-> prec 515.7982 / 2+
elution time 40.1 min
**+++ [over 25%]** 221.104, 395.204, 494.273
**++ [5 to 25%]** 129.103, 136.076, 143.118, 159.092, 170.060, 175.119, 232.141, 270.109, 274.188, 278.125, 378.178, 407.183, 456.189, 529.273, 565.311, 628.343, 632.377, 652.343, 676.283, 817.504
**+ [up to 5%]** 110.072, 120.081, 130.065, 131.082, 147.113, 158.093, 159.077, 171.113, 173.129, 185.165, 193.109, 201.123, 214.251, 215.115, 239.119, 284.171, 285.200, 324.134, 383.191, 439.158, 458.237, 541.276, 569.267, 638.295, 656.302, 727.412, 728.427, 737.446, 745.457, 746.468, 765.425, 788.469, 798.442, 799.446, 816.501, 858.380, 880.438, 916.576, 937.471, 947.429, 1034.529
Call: IEGLLSVSGR
Confidence in the match: probable, 90%
PTMs: none
Molecular formula: C44H79N13O15
Mass error: -0.0 ppm
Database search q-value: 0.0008
Source protein: Disco-interacting protein 2 homolog B-A (dip2ba, Q6NVJ5)
Protein positions: 813-822
Residues the ladder does not order: I1-E2, G3-S8
Interpreted peaks: y1 = 175.119 | y2 = 232.141 | y8 = 788.469 | b8 = 799.446 | y1-NH3 = 158.093 | y2-NH3 = 215.115

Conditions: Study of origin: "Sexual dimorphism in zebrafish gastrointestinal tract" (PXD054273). organism=Danio rerio. Recorded for this sample: material: gastrointestinal tract. Enzymatic digestion was performed using trypsin. Fragmentation by HCD; spectra measured on Q Exactive HF.